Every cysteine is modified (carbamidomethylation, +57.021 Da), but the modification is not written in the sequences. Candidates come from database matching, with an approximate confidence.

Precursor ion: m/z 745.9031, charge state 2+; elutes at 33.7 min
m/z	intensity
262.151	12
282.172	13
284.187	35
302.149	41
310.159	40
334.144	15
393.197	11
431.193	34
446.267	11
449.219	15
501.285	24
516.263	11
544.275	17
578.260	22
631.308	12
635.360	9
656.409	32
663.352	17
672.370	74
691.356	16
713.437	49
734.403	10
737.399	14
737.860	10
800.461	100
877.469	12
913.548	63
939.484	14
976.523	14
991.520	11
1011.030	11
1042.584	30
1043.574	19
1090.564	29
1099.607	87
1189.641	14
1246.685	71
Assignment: FPFGELSGPILSAR
Estimated confidence: 99%
Modified residues: none; Molecular formula: C70H107N17O19; Mass error: -0.8 ppm; Matched intensity: 69%; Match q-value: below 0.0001; From protein: Glycogen synthase (glgA, Q1DCS0); Taxon: Myxococcus xanthus; Order not fixed by the main ion series: P9-I10, L11-R14
Fragment ions:
800.461 → y(8)
1099.607 → y(11)
672.370 → y(13)²⁺
1246.685 → y(12)
913.548 → y(9)
713.437 → y(7)
302.149 → int(PFG)
431.193 → int(PFGE)
656.409 → y(6)
1042.584 → y(10)
578.260 → b(5)
544.275 → int(PFGEL)
663.352 → a(6)
691.356 → b(6)
449.219 → b(4)
737.399 → prec-NH3²⁺
631.308 → int(PFGELS)
446.267 → y(4)

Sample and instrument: The sample was taken from Myxococcus xanthus. Sample details: material: cells; treatment: biotin 100 µM and cephalexin 35 µg/ml; time: 4 h; medium: 1% CTT liquid medium; extract: streptavidin enrichment of biotinylated proteins, on-bead tryptic digest. The digestion used trypsin. Instrument used: Orbitrap Exploris 480. Fragmentation used: HCD.